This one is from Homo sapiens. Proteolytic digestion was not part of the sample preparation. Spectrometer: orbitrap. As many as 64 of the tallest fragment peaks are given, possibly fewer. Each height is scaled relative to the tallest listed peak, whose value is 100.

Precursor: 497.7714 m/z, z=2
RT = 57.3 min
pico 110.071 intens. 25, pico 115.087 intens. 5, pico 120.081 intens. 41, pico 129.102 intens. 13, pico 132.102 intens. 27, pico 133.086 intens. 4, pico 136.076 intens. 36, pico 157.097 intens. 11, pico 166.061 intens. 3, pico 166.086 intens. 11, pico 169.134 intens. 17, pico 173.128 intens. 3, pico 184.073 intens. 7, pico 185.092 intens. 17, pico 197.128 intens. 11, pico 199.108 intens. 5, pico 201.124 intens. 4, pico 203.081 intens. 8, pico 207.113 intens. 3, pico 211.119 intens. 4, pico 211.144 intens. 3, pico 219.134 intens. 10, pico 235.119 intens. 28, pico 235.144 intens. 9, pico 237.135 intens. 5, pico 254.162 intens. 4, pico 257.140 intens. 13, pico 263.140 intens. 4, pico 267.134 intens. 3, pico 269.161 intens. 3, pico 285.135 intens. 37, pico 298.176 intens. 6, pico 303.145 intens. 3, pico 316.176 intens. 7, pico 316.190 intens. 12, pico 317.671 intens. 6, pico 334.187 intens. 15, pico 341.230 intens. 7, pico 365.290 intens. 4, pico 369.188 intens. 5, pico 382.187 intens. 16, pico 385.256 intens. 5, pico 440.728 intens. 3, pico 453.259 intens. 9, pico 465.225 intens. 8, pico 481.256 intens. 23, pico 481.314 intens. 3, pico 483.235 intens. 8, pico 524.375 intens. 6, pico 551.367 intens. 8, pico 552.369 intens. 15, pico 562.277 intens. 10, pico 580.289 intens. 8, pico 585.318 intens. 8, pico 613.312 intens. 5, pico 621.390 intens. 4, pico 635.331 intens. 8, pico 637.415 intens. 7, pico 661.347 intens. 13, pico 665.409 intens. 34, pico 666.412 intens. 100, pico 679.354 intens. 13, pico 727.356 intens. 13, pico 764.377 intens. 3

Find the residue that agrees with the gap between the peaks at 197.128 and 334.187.
It works out to 137.059, which fits histidine (H) (residue mass 137.059).

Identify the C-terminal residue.
That is leucine or isoleucine (L/I).

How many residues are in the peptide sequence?
Residues: 9.

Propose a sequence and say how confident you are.
1) VPHFPTPSI [secure]

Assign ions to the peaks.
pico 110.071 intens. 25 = H immonium, pico 115.087 intens. 5 = ?, pico 120.081 intens. 41 = F immonium, pico 129.102 intens. 13 = ?, pico 132.102 intens. 27 = y1+, pico 133.086 intens. 4 = ?, pico 136.076 intens. 36 = ?, pico 157.097 intens. 11 = ?, pico 166.061 intens. 3 = ?, pico 166.086 intens. 11 = ?, pico 169.134 intens. 17 = a2+, pico 173.128 intens. 3 = ?, pico 184.073 intens. 7 = ?, pico 185.092 intens. 17 = ?, pico 197.128 intens. 11 = b2+, pico 199.108 intens. 5 = ?, pico 201.124 intens. 4 = y2-H2O+, pico 203.081 intens. 8 = ?, pico 207.113 intens. 3 = ?, pico 211.119 intens. 4 = ?, pico 211.144 intens. 3 = ?, pico 219.134 intens. 10 = y2+, pico 235.119 intens. 28 = ?, pico 235.144 intens. 9 = ?, pico 237.135 intens. 5 = ?, pico 254.162 intens. 4 = ?, pico 257.140 intens. 13 = ?, pico 263.140 intens. 4 = ?, pico 267.134 intens. 3 = ?, pico 269.161 intens. 3 = ?, pico 285.135 intens. 37 = ?, pico 298.176 intens. 6 = y3-H2O+, pico 303.145 intens. 3 = ?, pico 316.176 intens. 7 = b3-H2O+, pico 316.190 intens. 12 = y3+, pico 317.671 intens. 6 = ?, pico 334.187 intens. 15 = b3+, pico 341.230 intens. 7 = ?, pico 365.290 intens. 4 = ?, pico 369.188 intens. 5 = ?, pico 382.187 intens. 16 = internal-PHF, pico 385.256 intens. 5 = ?, pico 440.728 intens. 3 = ?, pico 453.259 intens. 9 = a4+, pico 465.225 intens. 8 = ?, pico 481.256 intens. 23 = b4+, pico 481.314 intens. 3 = ?, pico 483.235 intens. 8 = internal-HFPT, pico 524.375 intens. 6 = ?, pico 551.367 intens. 8 = ?, pico 552.369 intens. 15 = ?, pico 562.277 intens. 10 = ?, pico 580.289 intens. 8 = internal-PHFPT, pico 585.318 intens. 8 = ?, pico 613.312 intens. 5 = ?, pico 621.390 intens. 4 = ?, pico 635.331 intens. 8 = ?, pico 637.415 intens. 7 = ?, pico 661.347 intens. 13 = ?, pico 665.409 intens. 34 = ?, pico 666.412 intens. 100 = ?, pico 679.354 intens. 13 = b6+, pico 727.356 intens. 13 = ?, pico 764.377 intens. 3 = ?

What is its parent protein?
Protein transport protein Sec16A (SEC16A, O15027), residues 247 to 255.

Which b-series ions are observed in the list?
b2, b3, b4 and b6.

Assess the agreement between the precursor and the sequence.
The calculated m/z comes out at 497.7715, for an error of -0.1 ppm.

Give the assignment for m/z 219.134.
m/z 219.134 = y2+; the last 2 residues (SI), charge 1+.